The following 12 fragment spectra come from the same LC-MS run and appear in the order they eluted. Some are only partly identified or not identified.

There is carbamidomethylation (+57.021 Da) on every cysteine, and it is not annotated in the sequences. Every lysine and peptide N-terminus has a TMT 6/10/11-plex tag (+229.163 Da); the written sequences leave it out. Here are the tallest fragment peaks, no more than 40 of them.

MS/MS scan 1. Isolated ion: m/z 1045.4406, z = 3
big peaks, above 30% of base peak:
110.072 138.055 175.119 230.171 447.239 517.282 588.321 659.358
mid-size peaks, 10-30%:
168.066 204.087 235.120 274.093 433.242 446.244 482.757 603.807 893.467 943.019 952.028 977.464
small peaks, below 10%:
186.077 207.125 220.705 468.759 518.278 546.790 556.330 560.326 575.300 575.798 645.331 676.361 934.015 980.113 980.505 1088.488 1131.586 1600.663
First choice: SEAAAPHAAGGGLS(ph)S(ph)DEEEGTSSQAEAAR via the M+2 peak
Reliability: 0.50
Not ruled out: SEAAAPHAAGGGLSS(ph)DEEEGTSS(ph)QAEAAR via the M+2 peak (confidence 0.10); SEAAAPHAAGGGLSS(ph)DEEEGTS(ph)SQAEAAR via the M+2 peak (confidence 0.05); SEAAAPHAAGGGLSS(ph)DEEEGT(ph)SSQAEAAR via the M+2 peak (confidence 0.05)
The fragments leave the site open.
Identified fragments for the leading candidate: imm(H) (110.072) | y1 (175.119) | internal PH-CO (207.125) | tag ion (230.171) | internal PH (235.120) | b2 (446.244) | b7^2 (447.239) | b8^2 (482.757) | b3 (517.282) | b9^2 (518.278) | b10^2 (546.790) | a4 (560.326) | b11^2 (575.300) | b11^2+i (575.798) | b4 (588.321) | b12^2 (603.807) | y6 (645.331) | b5 (659.358) | b7 (893.467) | y10 (977.464) | y11-H2O (1088.488) | b11-H2O (1131.586)

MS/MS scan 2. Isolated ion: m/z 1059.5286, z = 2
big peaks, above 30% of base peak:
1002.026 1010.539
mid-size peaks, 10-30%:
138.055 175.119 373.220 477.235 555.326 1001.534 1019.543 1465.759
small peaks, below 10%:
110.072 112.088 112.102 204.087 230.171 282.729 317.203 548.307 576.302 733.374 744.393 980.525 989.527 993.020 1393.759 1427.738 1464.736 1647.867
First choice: SCVPAPRPSAPDLS(ph)PTR via the M+1 peak
Reliability: 0.90
Chemical formula: C84[13C]4H147N25[15N]O30PS
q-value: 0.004
Identified fragments: imm(R-NH3) (112.088) | y1 (175.119) | tag ion (230.171) | b1 (317.203) | y3 (373.220) | b2 (477.235) | a3 (548.307) | y5-H3PO4 (555.326) | b3 (576.302) | b5 (744.393) | b7-NH3 (980.525)

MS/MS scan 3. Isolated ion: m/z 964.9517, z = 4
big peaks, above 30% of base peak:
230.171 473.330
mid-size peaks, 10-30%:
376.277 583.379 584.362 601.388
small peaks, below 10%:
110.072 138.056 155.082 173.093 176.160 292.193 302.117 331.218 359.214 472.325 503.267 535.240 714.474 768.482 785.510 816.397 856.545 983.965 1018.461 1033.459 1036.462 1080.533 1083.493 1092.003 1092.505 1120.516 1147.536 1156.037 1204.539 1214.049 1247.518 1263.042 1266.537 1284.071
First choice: ETTGSESDGGDS(ph)SSTKSEGAN(deam)GTM(ox)ATAAIQPK
Reliability: 0.45
Not ruled out: ETTGSESDGGDSS(ph)STKSEGANGTM(ox)ATAAIQPK via the M+1 peak (confidence 0.10); ETTGSESDGGDS(ph)SSTKSEGANGTM(ox)ATAAIQPK via the M+1 peak (confidence 0.05); ETTGSESDGGDSSS(ph)TKSEGANGTM(ox)ATAAIQPK via the M+1 peak (confidence 0.05)
Identified fragments for the leading candidate: internal AT-H2O (155.082) | internal AT (173.093) | tag ion (230.171) | a1 (331.218) | b1 (359.214) | y1 (376.277) | y2 (473.330) | y3-H2O (583.379) | y3-NH3 (584.362) | y3 (601.388) | y4 (714.474) | y5-NH3 (768.482) | y5 (785.510) | b6-H2O (816.397) | y6 (856.545) | b16-H3PO4^2 (983.965) | b8-H2O (1018.461) | b8 (1036.462) | b18-H3PO4^2 (1092.003) | b18-H3PO4^2+i (1092.505) | b19-H3PO4^2 (1120.516) | b20-H3PO4^2 (1156.037) | b11-H2O (1247.518)

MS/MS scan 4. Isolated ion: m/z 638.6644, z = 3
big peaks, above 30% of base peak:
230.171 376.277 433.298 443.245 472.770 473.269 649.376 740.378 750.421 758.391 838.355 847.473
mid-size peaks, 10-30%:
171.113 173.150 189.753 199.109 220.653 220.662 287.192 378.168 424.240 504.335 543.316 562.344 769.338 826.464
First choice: GSS(ph)VESLPPTSEGK via the M+1 peak
Reliability: 0.65
Not ruled out: GS(ph)SVESLPPTSEGK via the M+1 peak (confidence 0.35)
The fragments leave the site open.
Protein: Mitogen-activated protein kinase kinase kinase 7 (Map3k7, Q62073)
Residues: 373-386
Protein's organism: Mus musculus
Identified fragments for the leading candidate: internal PT-CO (171.113) | internal PT (199.109) | tag ion (230.171) | b1 (287.192) | y1 (376.277) | y6^2 (424.240) | y2 (433.298) | b3-H3PO4 (443.245) | y7^2 (472.770) | y7^2+i (473.269) | y3 (562.344) | y4 (649.376) | y5 (750.421) | b6-H3PO4 (758.391) | b5 (769.338) | b6-H2O (838.355) | y6 (847.473)

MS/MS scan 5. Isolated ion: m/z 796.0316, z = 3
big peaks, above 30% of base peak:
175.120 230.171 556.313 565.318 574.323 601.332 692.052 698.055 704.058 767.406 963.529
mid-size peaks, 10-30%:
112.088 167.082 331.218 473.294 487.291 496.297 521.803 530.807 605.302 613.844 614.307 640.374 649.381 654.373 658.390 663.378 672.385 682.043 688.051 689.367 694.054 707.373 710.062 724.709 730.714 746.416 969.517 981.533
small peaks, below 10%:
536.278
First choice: TS(ph)SKESS(ph)PVPS(ph)PTLDR
Reliability: 0.40
Not ruled out: TSS(ph)KESS(ph)PVPS(ph)PTLDR (confidence 0.25)
The fragments leave the site open.
Identified fragments for the leading candidate: imm(R-NH3) (112.088) | y1 (175.120) | tag ion (230.171) | b1 (331.218) | b5-H3PO4^2 (487.291) | b6-H3PO4^2 (530.807) | b5^2 (536.278) | y5 (601.332) | b7-H3PO4^2 (614.307) | y7-H3PO4 (767.406) | y9-H3PO4 (963.529)

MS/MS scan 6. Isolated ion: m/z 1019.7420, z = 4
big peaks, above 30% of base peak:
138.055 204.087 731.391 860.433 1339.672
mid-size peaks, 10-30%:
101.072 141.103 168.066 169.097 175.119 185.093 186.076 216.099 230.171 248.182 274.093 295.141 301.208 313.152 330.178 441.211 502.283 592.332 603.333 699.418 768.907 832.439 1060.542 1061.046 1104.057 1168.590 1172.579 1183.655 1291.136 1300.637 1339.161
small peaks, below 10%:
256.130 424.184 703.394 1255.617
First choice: ANSTQEPSQQPASSGASPLSASEGPES(ph)PGSSRPSVAGLR via the M+1 peak
Reliability: 0.60
Not ruled out: ANSTQEPSQQPASSGASPLS(ph)ASEGPESPGSSRPSVAGLR via the M+1 peak (confidence 0.10); ANSTQEPSQQPASSGASPLSAS(ph)EGPESPGSSRPSVAGLR via the M+1 peak (confidence 0.10)
The fragments leave the site open.
Protein: PDZ and LIM domain protein 5 (Pdlim5, Q8CI51)
Residues: 306-344
Protein's organism: Mus musculus
Identified fragments for the leading candidate: imm(Q) (101.072) | y1 (175.119) | internal SGA (216.099) | tag ion (230.171) | internal PAS (256.130) | internal PSQ-H2O (295.141) | b1 (301.208) | internal PSQ (313.152) | internal PSQQ (441.211) | b3 (502.283) | y12^2 (592.332) | b4 (603.333) | y7 (699.418) | a5 (703.394) | b5 (731.391) | a6 (832.439) | b6 (860.433) | y22-H3PO4^2 (1060.542) | y22-H3PO4^2+i (1061.046) | y23-H3PO4^2 (1104.057) | b9 (1172.579) | y12 (1183.655) | b10 (1300.637) | y29-H3PO4^2 (1339.161) | y29-H3PO4^2+i (1339.672)

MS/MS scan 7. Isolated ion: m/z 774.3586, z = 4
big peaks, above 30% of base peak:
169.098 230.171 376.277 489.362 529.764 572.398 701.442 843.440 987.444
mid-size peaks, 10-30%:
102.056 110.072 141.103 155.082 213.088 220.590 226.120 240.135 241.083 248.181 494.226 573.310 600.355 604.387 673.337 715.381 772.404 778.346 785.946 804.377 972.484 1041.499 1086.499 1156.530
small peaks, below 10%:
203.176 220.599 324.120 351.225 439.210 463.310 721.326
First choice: ELQDGAES(ph)N(deam)GGGGGGGAGSGGGPGAEPDLK
Reliability: 0.90
Chemical formula: C117[13C]8H199N34[15N]2O53P
Protein: AT-rich interactive domain-containing protein 1A (Arid1a, A2BH40)
Residues: 70-99
Protein's organism: Mus musculus
Identified fragments: imm(E) (102.056) | internal GP (155.082) | internal PD (213.088) | internal PGA (226.120) | tag ion (230.171) | y4^2 (351.225) | y1 (376.277) | y2 (489.362) | b3 (600.355) | y3 (604.387) | y4 (701.442) | b4 (715.381) | b5 (772.404) | b6 (843.440) | b7 (972.484) | b8-H3PO4 (1041.499) | b9-H3PO4 (1156.530)

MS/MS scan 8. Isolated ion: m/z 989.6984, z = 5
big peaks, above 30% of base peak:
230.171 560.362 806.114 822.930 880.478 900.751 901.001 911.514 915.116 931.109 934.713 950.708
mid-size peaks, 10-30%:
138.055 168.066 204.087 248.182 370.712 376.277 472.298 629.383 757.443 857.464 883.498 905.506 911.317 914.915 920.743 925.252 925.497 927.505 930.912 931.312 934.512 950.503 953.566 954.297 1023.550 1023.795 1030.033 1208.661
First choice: LEQEQEGEKDIATEKPGS(ph)PVKST(ph)PAS(ph)PVQS(ph)PSK
Reliability: 0.45
Not ruled out: LEQEQEGEKDIATEKPGS(ph)PVKS(ph)TPAS(ph)PVQS(ph)PSK (confidence 0.15); LEQEQEGEKDIATEKPGSPVKS(ph)T(ph)PAS(ph)PVQS(ph)PSK (confidence 0.15); LEQEQEGEKDIATEKPGS(ph)PVKS(ph)T(ph)PASPVQS(ph)PSK (confidence 0.10)
The fragments leave the site open.
Protein: Beta-adducin (Add2, Q9QYB8)
Residues: 577-609
Protein's organism: Mus musculus
Identified fragments for the leading candidate: tag ion (230.171) | y1 (376.277) | b2 (472.298) | y3 (560.362) | y4-H3PO4 (629.383) | y5-H3PO4 (757.443) | b15^3 (806.114) | b10^2 (822.930) | b5 (857.464) | y7-H3PO4 (953.566) | b14^2 (1030.033) | b15^2 (1208.661)

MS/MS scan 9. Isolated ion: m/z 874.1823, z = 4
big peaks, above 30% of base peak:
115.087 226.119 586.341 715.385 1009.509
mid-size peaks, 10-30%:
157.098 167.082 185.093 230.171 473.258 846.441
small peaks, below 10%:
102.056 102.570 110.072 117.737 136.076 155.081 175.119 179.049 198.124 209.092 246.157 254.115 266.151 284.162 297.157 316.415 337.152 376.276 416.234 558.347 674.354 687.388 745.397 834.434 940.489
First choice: GEGLEPQAESPSVLGTPISTHS(ph)PPSQQPEAR via the M+1 peak
Reliability: 0.30
Not ruled out: GEGLEPQAES(ph)PSVLGTPISTHSPPSQQPEAR via the M+1 peak (confidence 0.25); GEGLEPQAESPSVLGT(ph)PISTHSPPSQQPEAR via the M+1 peak (confidence 0.15); GEGLEPQAESPSVLGTPIS(ph)THSPPSQQPEAR via the M+1 peak (confidence 0.05)
The fragments leave the site open.
Identified fragments for the leading candidate: imm(E) (102.056) | imm(H) (110.072) | internal SP-CO (157.098) | internal SP-H2O (167.082) | y1 (175.119) | internal SP (185.093) | internal PQ-CO (198.124) | internal PQ (226.119) | tag ion (230.171) | y2 (246.157) | internal PSV-H2O (266.151) | internal PSV (284.162) | internal PQA (297.157) | b2 (416.234) | b3 (473.258) | a4 (558.347) | b4 (586.341) | a5 (687.388) | b5 (715.385) | b7 (940.489) | y9 (1009.509)

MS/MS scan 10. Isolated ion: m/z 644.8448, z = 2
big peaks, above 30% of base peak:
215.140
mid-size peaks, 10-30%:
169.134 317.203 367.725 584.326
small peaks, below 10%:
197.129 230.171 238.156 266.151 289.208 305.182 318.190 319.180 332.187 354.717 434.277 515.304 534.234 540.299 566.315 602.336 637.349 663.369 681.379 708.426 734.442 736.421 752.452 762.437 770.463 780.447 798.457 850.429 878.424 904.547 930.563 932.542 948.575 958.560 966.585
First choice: SPTS(ph)PVPVPV
Reliability: 0.99
Chemical formula: C53[13C]4H95N11[15N]O19P
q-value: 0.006
Protein: Protein kinase C gamma type (Prkcg, P63318)
Residues: 687-696
Protein's organism: Mus musculus
Cleavage: one end was not made by the enzyme
Identified fragments: y2-H2O (197.129) | y2 (215.140) | tag ion (230.171) | a1 (289.208) | b1 (317.203) | b3 (515.304) | b4-H3PO4 (584.326) | b5-H3PO4 (681.379) | b6-H3PO4 (780.447) | a6 (850.429) | b6 (878.424)

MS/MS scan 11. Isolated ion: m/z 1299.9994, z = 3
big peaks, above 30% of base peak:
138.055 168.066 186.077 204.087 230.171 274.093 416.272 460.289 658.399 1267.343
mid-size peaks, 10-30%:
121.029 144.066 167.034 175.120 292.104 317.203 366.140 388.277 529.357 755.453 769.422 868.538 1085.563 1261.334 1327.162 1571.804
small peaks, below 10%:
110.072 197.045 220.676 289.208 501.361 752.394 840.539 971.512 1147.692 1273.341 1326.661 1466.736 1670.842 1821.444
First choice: SVIEPLPVT(ph)PTRDVATSPISPTEN(deam)NTTPPDALTR via the M+1 peak
Reliability: 0.60
Not ruled out: SVIEPLPVT(ph)PTRDVATSPISPTENNTTPPDALTR via the M+2 peak (confidence 0.10)
A deamidated peptide is hard to tell from a heavier isotope of the unmodified one.
Identified fragments for the leading candidate: y1 (175.120) | tag ion (230.171) | a1 (289.208) | b1 (317.203) | a2 (388.277) | b2 (416.272) | y4 (460.289) | a3 (501.361) | b3 (529.357) | b4 (658.399) | y7-NH3 (752.394) | b5 (755.453) | y7 (769.422) | a6 (840.539) | b6 (868.538) | y9 (971.512) | y10 (1085.563) | b9-H3PO4 (1147.692) | y25^2 (1326.661) | y25^2+i (1327.162)

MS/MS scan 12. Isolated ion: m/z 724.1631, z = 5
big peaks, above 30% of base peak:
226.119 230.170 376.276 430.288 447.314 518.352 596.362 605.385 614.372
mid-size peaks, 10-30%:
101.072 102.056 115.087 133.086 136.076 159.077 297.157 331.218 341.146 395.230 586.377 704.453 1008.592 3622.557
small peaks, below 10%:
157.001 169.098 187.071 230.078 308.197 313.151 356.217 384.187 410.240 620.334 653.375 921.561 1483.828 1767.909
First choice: TVPSPPISPQALVEGENDEQSS(ph)PDQVSAAK via the M+1 peak
Reliability: 0.60
Not ruled out: TVPSPPISPQALVEGENDEQS(ph)SPDQVSAAK via the M+1 peak (confidence 0.15); TVPSPPISPQALVEGEN(deam)DEQS(ph)SPDQVSAAK (confidence 0.05)
Identified fragments for the leading candidate: imm(Q) (101.072) | imm(E) (102.056) | internal SA (159.077) | internal EG (187.071) | internal PQ (226.119) | internal ND (230.078) | tag ion (230.170) | internal PQA (297.157) | internal PPI (308.197) | internal SPQ (313.151) | b1 (331.218) | internal PDQ (341.146) | y1 (376.276) | internal SPQA (384.187) | internal SPPI (395.230) | internal PQAL (410.240) | b2 (430.288) | y2 (447.314) | y3 (518.352) | a4 (586.377) | b4-H2O (596.362) | y4 (605.385) | b4 (614.372) | y5 (704.453) | b7 (921.561) | b8 (1008.592)

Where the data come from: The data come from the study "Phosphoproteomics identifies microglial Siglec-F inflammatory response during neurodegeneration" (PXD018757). The material is from Mus musculus. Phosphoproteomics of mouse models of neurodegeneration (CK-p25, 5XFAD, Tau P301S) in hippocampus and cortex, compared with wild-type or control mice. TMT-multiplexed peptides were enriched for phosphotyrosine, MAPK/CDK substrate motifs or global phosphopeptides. Proteins were proteolysed with trypsin. Fragmented using HCD.